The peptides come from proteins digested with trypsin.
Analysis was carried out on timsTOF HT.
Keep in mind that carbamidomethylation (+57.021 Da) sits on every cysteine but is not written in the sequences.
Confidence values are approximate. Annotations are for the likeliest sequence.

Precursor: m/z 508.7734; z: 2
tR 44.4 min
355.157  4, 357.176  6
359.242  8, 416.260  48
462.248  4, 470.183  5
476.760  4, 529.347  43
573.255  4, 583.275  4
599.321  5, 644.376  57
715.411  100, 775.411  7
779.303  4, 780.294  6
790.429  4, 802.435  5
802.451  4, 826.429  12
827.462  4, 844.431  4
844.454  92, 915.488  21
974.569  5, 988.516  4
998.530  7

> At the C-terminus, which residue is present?
Arginine, written R.

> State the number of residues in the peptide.
10 residues in total.

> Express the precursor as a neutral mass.
1015.532 Da = 2 × (m/z − 1.00728).

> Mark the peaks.
359.24 y3 +LAR; 416.26 y4 +G; 529.35 y5 +L; 644.38 y6 +D; 715.41 y7 +A; 844.45 y8 +E; 915.49 y9 +A; 355.16 b4-H2O; 470.18 b5-H2O; 583.28 b6-H2O; 357.18 int(ADLG)

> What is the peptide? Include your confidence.
TAEADLGLAR
Match probability: 0.99

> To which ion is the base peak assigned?
Peak at m/z 715.411, assigned y7: the last 7 residues (ADLGLAR), charge 1+.

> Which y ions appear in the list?
y3, y4, y5, y6, y7, y8 and y9.

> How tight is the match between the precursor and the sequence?
By calculation the m/z is 508.7722, which means an error of +2.4 ppm.

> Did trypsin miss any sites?
There are none.